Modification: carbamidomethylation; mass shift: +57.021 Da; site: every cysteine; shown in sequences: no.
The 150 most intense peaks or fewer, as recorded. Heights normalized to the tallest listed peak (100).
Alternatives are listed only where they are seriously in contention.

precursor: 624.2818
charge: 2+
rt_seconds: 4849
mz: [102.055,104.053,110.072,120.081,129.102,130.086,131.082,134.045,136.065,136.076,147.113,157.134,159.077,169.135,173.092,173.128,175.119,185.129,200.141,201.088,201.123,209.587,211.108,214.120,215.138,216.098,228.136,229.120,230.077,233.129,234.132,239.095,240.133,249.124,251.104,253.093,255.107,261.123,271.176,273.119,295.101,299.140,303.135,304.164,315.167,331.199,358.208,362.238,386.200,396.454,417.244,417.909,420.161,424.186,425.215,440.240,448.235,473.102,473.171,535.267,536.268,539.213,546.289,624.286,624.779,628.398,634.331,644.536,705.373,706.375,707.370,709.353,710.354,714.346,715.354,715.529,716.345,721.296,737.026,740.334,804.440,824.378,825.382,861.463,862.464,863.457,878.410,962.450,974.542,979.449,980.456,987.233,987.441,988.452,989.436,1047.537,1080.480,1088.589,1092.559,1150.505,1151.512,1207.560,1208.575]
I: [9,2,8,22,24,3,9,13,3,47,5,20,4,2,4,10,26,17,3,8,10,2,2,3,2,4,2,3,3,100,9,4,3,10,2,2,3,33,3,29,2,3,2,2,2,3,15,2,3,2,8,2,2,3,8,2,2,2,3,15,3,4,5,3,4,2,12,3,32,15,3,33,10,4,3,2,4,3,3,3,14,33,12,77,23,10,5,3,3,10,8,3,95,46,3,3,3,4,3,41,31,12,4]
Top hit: PYYDYEIER
Assignment confidence: 99%
Formula: C58H78N12O19 | Calculated mass: 1246.5506 Da | Mass error: -1.3 ppm | Explained intensity: 48% | Observed mass: 1246.549 Da | Residues the ladder does not order: none
Peak identities: 233.129 is a(2), 987.441 is y(7), 136.076 is Imm-Y, 988.452 is y(7) M+1, 1150.505 is y(8), 709.353 is y(5), 824.378 is y(6), 261.123 is b(2), 1151.512 is y(8) M+1, 175.119 is y(1), 825.382 is y(6) M+1, 710.354 is y(5) M+1, 234.132 is a(2) M+1, 102.055 is Imm-E, 417.244 is y(3), 546.289 is y(4), 539.213 is b(4), 624.286 is precursor++, 424.186 is b(3), 304.164 is y(2)

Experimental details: Material from Homo sapiens was analysed. The sample: strain: MCF7; material: cell line. Fragmentation = HCD.